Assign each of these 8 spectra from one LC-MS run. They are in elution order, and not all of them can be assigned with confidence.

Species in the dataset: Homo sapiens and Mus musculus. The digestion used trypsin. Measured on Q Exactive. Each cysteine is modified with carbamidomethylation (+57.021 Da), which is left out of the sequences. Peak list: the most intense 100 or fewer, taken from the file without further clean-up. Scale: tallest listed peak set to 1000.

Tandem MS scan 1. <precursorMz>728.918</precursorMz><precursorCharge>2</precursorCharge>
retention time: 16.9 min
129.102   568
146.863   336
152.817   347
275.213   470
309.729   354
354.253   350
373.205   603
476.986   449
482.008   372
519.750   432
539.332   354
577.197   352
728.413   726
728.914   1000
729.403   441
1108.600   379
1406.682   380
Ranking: unassigned

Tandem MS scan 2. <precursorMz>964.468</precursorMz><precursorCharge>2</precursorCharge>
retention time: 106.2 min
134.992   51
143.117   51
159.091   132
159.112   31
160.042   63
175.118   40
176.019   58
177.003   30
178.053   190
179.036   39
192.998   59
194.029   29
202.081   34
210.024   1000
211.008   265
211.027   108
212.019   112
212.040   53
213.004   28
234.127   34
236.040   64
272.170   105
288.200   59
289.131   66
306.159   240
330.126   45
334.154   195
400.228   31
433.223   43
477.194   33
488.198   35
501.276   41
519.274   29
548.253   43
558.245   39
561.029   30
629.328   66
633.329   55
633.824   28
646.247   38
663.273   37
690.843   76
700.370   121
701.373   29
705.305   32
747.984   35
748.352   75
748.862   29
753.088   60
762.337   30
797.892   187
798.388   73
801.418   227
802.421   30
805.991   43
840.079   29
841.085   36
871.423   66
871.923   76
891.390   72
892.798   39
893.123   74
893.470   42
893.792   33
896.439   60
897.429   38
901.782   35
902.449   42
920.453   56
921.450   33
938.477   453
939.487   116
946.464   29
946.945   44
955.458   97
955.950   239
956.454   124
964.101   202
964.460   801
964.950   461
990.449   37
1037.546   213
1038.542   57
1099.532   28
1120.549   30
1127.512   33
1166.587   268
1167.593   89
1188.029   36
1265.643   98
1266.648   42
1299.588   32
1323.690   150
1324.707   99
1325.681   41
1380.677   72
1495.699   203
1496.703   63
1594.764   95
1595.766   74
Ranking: no confident match

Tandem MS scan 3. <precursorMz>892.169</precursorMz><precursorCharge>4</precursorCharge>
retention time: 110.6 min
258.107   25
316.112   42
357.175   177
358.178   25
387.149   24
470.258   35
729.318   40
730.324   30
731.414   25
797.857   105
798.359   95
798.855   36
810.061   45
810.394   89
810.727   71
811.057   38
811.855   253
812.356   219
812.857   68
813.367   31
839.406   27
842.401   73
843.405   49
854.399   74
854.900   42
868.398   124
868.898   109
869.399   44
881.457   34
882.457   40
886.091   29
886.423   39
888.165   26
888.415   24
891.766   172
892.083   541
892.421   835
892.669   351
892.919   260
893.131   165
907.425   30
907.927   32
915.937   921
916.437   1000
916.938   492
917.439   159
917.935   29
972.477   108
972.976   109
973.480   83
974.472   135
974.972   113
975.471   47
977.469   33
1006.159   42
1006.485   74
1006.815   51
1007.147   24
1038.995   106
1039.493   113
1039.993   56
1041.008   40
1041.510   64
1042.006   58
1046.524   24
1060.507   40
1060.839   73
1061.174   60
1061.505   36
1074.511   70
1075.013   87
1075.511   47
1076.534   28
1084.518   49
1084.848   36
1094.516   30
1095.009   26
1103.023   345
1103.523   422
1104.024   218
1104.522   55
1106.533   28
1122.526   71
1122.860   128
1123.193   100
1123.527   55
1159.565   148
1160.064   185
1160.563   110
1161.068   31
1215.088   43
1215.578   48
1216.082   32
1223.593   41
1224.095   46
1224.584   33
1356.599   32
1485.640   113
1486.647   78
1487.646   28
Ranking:
- AEDAYTSRLGYEEHIPGQTRDWNEELQTTR: 99%
Matched intensity: 42%
Annotated peaks: b3 at 316.112, b4 at 387.149, b14^2 at 811.855, b14^2 M+1 at 812.356, b14^2 M+2 at 812.857, b15^2 at 868.398, b15^2 M+1 at 868.898, b15^2 M+2 at 869.399, y15-NH3^2 at 907.425, y15-NH3^2 M+1 at 907.927, y15^2 at 915.937, y15^2 M+1 at 916.437, y15^2 M+2 at 916.938, y15^2 M+3 at 917.439, y16^2 at 972.477, y16^2 M+1 at 972.976, y16^2 M+2 at 973.480, y25^3 at 1006.159, y25^3 M+1 at 1006.485, y25^3 M+2 at 1006.815, y25^3 M+3 at 1007.147, y26^3 at 1060.507, y26^3 M+1 at 1060.839, y26^3 M+2 at 1061.174, y26^3 M+3 at 1061.505, y28^3 at 1122.526, y28^3 M+1 at 1122.860, y28^3 M+2 at 1123.193, y28^3 M+3 at 1123.527, b12 at 1356.599, b13 at 1485.640, b13 M+1 at 1486.647, b13 M+2 at 1487.646

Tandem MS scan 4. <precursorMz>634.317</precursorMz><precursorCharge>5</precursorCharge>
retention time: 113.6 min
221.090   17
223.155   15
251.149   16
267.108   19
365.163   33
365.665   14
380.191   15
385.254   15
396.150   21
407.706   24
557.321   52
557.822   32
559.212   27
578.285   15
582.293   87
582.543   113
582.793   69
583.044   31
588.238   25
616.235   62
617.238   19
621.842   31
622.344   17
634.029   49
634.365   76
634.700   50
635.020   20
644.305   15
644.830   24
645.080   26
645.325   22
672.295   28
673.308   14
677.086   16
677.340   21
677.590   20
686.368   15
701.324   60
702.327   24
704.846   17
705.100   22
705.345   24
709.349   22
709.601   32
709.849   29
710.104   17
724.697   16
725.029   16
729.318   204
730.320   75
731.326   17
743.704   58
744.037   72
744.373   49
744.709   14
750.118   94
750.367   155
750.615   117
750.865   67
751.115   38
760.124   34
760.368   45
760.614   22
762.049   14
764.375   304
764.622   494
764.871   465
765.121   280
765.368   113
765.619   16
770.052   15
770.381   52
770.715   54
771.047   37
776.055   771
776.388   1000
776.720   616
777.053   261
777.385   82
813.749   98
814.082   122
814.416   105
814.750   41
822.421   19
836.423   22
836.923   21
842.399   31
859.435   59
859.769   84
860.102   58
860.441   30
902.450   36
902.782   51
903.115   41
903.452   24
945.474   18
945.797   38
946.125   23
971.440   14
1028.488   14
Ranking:
- LGYEEHIPGQTRDWNEELQTTRELPR: 99%
Matched intensity: 54%
Annotated peaks: b6^2 at 365.163, b6^2 M+1 at 365.665, internal EHI at 380.191, y3 at 385.254, internal EEH at 396.150, y9^2 at 557.321, y9^2 M+1 at 557.822, internal YEEH at 559.212, y10^2 at 621.842, y10^2 M+1 at 622.344, y11^2 at 686.368, a6 at 701.324, a6 M+1 at 702.327, y17^3 at 724.697, y17^3 M+1 at 725.029, b6 at 729.318, b6 M+1 at 730.320, b6 M+2 at 731.326, y18^3 at 743.704, y18^3 M+1 at 744.037, y18^3 M+2 at 744.373, y18^3 M+3 at 744.709, y19^3 at 776.055, y19^3 M+1 at 776.388, y19^3 M+2 at 776.720, y19^3 M+3 at 777.053, y20^3 at 813.749, y20^3 M+1 at 814.082, y20^3 M+2 at 814.416, y20^3 M+3 at 814.750, y13^2 at 836.423, y13^2 M+1 at 836.923, b7 at 842.399, y21^3 at 859.435, y21^3 M+1 at 859.769, y21^3 M+2 at 860.102, y21^3 M+3 at 860.441, y22^3 at 902.450, y22^3 M+1 at 902.782, y22^3 M+2 at 903.115, y22^3 M+3 at 903.452

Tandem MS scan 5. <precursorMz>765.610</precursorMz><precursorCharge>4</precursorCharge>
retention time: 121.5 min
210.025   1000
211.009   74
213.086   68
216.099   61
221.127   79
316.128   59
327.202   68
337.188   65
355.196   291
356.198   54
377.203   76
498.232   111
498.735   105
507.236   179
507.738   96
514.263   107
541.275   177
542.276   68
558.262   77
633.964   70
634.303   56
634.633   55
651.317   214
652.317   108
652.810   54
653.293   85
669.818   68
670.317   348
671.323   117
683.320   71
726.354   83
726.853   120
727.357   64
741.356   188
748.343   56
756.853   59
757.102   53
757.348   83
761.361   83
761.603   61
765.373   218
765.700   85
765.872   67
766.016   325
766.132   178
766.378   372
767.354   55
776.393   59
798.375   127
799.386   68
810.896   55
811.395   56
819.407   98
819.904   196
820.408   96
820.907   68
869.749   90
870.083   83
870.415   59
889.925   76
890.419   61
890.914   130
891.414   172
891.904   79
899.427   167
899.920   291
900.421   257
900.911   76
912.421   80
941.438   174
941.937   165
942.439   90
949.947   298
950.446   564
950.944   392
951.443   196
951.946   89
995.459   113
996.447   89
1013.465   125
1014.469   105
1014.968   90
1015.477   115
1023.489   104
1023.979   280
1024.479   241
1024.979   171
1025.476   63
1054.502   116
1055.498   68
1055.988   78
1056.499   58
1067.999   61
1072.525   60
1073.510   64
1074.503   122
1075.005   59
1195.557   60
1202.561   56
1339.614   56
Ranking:
- (+42.01)-EKWQQGNTFTCSVLHEGLHNHHTEK: 55%
- EK(+42.01)WQQGNTFTCSVLHEGLHNHHTEK: 45%
Annotated peaks (best match): y3 at 377.203, y4 at 514.263, y5 at 651.317, y5 M+1 at 652.317, y11^2 at 669.818, y12^2 at 726.354, y12^2 M+1 at 726.853, y12^2 M+2 at 727.357, y6-NH3 at 748.343, precursor-NH3^4 at 761.361, y14-NH3^2 at 810.896, y14-NH3^2 M+1 at 811.395, y14^2 at 819.407, y15-NH3^2 at 890.914, y15-NH3^2 M+1 at 891.414, y15^2 at 899.427, y15^2 M+1 at 899.920, y15^2 M+2 at 900.421, y16-NH3^2 at 941.438, y16-NH3^2 M+1 at 941.937, y16-NH3^2 M+2 at 942.439, y16^2 at 949.947, y16^2 M+1 at 950.446, y16^2 M+2 at 950.944, y16^2 M+3 at 951.443, b8-H2O at 996.447, y17^2 at 1023.489, y9-H2O at 1054.502, y9-H2O M+1 at 1055.498, y9-H2O M+2 at 1056.499, y9 at 1072.525

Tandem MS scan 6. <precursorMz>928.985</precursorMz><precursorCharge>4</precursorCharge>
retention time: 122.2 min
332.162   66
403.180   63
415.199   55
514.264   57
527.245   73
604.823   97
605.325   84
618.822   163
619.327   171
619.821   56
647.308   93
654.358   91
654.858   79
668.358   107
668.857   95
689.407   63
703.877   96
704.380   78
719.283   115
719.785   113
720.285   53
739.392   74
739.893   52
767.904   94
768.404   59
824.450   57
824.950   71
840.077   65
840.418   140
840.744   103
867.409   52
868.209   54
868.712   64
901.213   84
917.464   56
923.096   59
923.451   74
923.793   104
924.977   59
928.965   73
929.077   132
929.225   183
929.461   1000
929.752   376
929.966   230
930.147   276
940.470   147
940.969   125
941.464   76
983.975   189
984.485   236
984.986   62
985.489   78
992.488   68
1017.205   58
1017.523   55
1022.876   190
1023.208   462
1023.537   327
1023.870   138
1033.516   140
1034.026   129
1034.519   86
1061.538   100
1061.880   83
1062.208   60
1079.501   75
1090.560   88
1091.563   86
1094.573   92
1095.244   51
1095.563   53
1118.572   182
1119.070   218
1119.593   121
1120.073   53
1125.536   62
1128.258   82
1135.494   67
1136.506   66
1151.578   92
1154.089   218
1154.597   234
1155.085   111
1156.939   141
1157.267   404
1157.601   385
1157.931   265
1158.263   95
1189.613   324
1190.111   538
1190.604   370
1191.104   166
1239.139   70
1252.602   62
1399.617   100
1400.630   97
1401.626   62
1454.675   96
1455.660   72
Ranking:
- LMSTVDPKLNHVAAGLVSPSLKSDTSSKEIEEAMK: 99%
Matched intensity: 57%
Annotated peaks: b3 at 332.162, internal STVD at 403.180, b4-H2O at 415.199, b5-H2O at 514.264, b11^2 at 618.822, b11^2 M+1 at 619.327, b6 at 647.308, b12^2 at 668.358, b12^2 M+1 at 668.857, internal PKLNHV at 689.407, b13^2 at 703.877, b13^2 M+1 at 704.380, b14^2 at 739.392, b14^2 M+1 at 739.893, b15^2 at 767.904, b15^2 M+1 at 768.404, b16^2 at 824.450, b16^2 M+1 at 824.950, y17^2 at 940.470, y17^2 M+1 at 940.969, y17^2 M+2 at 941.464, y18^2 at 983.975, y18^2 M+1 at 984.485, y18^2 M+2 at 984.986, y18^2 M+3 at 985.489, y29^3 at 1022.876, y29^3 M+1 at 1023.208, y29^3 M+2 at 1023.537, y29^3 M+3 at 1023.870, y19^2 at 1033.516, y19^2 M+1 at 1034.026, y19^2 M+2 at 1034.519, y21^2 at 1118.572, y21^2 M+1 at 1119.070, y10 at 1151.578, y22^2 at 1154.089, y22^2 M+1 at 1154.597, y33^3 at 1156.939, y33^3 M+1 at 1157.267, y33^3 M+2 at 1157.601, y33^3 M+3 at 1157.931, y23^2 at 1189.613, y23^2 M+1 at 1190.111, y23^2 M+2 at 1190.604, y23^2 M+3 at 1191.104, y24^2 at 1239.139, y11 at 1252.602, y13 at 1454.675

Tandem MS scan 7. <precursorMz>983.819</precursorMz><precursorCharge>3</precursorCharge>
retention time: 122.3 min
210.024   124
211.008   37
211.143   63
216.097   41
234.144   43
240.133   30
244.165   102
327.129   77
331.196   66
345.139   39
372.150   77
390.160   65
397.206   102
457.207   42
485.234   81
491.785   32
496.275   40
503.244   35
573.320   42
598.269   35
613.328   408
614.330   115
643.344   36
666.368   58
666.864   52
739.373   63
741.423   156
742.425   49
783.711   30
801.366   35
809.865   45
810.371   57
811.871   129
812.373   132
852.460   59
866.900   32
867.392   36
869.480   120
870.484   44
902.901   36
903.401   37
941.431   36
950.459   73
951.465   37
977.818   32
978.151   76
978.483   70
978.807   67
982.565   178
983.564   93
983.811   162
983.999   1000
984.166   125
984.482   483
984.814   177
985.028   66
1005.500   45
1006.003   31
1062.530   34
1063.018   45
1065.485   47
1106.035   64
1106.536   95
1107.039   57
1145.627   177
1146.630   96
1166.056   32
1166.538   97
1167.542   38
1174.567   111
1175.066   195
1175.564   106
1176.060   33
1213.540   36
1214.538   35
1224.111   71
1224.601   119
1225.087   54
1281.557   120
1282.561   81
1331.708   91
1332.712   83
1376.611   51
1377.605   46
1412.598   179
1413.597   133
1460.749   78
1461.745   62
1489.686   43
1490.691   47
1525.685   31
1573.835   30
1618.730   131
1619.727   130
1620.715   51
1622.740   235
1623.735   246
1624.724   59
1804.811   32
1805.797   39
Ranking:
- SSQSIVHSNGNTYLEWYLQKPGQSPK picked at isotope +1: 90%
Matched intensity: 25%
Annotated peaks: y2 at 244.165, y3 at 331.196, b4-H2O at 372.150, b4 at 390.160, b5-H2O at 485.234, y9^2 at 491.785, b5 at 503.244, y10^2 at 573.320, b12-NH3^2 at 598.269, y6 at 613.328, y6 M+1 at 614.330, b7 at 739.373, y7 at 741.423, y7 M+1 at 742.425, y8-NH3 at 852.460, y8 at 869.480, y8 M+1 at 870.484, precursor-NH3^3 at 977.818, precursor-NH3^3 M+1 at 978.151, precursor-NH3^3 M+2 at 978.483, y10 at 1145.627, y10 M+1 at 1146.630, y11 at 1331.708, y11 M+1 at 1332.712, y12 at 1460.749, y12 M+1 at 1461.745, y13 at 1573.835

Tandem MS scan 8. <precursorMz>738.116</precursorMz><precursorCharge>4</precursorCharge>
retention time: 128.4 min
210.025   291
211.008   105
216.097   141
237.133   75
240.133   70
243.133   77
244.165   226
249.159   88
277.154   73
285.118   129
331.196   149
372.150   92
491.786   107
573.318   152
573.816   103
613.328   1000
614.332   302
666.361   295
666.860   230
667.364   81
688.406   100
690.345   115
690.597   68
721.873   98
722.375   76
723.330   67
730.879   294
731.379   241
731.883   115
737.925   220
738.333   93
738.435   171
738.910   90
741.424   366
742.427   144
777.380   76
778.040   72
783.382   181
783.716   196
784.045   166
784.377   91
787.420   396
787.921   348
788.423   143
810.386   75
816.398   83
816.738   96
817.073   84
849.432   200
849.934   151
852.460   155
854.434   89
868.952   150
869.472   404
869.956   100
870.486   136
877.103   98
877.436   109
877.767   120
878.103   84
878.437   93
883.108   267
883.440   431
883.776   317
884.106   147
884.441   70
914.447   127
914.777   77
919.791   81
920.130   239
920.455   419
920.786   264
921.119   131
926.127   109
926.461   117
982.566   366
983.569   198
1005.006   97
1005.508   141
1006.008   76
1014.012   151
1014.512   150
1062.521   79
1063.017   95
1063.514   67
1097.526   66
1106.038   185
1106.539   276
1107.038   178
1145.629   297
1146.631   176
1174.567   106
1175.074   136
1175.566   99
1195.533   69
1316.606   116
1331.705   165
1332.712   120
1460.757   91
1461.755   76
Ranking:
- SSQSIVHSNGNTYLEWYLQKPGQSPK picked at isotope +1: 90%
Matched intensity: 47%
Annotated peaks: internal SQ at 216.097, internal VH at 237.133, internal LE at 243.133, y2 at 244.165, internal YL-CO at 249.159, internal YL at 277.154, b3-H2O at 285.118, y3 at 331.196, b4-H2O at 372.150, y9^2 at 491.786, y10^2 at 573.318, y10^2 M+1 at 573.816, y6 at 613.328, y6 M+1 at 614.332, y11^2 at 666.361, y11^2 M+1 at 666.860, y11^2 M+2 at 667.364, y12-H2O^2 at 721.873, y12-H2O^2 M+1 at 722.375, y12^2 at 730.879, y12^2 M+1 at 731.379, y12^2 M+2 at 731.883, y7 at 741.424, y7 M+1 at 742.427, y13^2 at 787.420, y13^2 M+1 at 787.921, y13^2 M+2 at 788.423, y8-NH3 at 852.460, y14^2 at 868.952, y9 at 982.566, y9 M+1 at 983.569, y17^2 at 1005.006, y17^2 M+1 at 1005.508, y17^2 M+2 at 1006.008, y10 at 1145.629, y10 M+1 at 1146.631, b12-NH3 at 1195.533, y11 at 1331.705, y11 M+1 at 1332.712, y12 at 1460.757, y12 M+1 at 1461.755